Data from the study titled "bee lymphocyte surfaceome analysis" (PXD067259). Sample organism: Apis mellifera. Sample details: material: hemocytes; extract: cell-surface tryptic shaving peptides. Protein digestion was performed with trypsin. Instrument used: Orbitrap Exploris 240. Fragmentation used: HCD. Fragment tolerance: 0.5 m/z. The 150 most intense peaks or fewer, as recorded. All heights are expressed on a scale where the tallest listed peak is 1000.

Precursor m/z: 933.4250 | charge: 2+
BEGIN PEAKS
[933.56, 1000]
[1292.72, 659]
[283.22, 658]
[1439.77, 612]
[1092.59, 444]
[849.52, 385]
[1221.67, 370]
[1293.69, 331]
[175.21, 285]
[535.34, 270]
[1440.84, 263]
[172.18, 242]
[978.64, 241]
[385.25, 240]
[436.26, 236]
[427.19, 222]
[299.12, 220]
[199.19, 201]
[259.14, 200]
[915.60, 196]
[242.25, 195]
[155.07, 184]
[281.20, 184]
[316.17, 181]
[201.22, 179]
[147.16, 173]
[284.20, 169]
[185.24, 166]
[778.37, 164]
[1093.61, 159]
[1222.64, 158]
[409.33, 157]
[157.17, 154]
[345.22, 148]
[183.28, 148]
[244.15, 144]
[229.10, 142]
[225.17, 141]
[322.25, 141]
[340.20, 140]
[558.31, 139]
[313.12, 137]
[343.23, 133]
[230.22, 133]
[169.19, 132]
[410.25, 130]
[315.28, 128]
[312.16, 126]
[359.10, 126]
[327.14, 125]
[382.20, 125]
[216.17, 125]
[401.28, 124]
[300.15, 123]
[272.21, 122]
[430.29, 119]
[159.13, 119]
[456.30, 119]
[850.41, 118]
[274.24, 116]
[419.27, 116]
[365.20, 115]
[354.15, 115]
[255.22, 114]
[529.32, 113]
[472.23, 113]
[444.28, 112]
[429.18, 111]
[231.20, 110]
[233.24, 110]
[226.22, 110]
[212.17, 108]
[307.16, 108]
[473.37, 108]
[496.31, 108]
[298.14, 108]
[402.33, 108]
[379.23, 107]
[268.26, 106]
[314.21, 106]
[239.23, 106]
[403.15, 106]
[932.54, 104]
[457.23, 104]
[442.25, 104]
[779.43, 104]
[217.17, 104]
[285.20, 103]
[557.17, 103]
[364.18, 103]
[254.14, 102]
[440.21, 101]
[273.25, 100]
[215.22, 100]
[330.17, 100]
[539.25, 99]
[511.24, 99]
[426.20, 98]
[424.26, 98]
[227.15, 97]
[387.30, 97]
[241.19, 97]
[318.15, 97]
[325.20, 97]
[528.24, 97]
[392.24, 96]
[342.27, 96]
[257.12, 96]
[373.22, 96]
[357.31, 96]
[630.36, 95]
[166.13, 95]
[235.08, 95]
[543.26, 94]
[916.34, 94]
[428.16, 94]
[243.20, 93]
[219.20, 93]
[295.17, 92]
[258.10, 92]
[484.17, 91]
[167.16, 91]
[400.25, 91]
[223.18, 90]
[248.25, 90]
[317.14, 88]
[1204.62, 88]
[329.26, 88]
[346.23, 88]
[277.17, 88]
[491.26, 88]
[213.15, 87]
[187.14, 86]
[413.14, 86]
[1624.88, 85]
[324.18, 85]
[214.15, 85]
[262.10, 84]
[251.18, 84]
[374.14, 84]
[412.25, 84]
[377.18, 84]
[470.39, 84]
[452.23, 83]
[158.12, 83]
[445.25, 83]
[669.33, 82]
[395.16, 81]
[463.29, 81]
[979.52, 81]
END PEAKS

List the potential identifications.
SGPGQFAENEANEVNFR
Conf.: 99%

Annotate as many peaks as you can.
175.21  y1
322.25  y2
436.26  y3
535.34  y4
778.37  y6
849.52  y7
978.64  y8
1092.59  y9
1221.67  y10
1292.72  y11
1439.77  y12
1624.88  y14
242.25  b3
299.12  b4
427.19  b5
157.17  y1-H2O
419.27  y3-NH3
1204.62  y10-NH3
281.20  b4-H2O
409.33  b5-H2O
779.43  y6 13C
850.41  y7 13C
979.52  y8 13C
1093.61  y9 13C
1222.64  y10 13C
1293.69  y11 13C
1440.84  y12 13C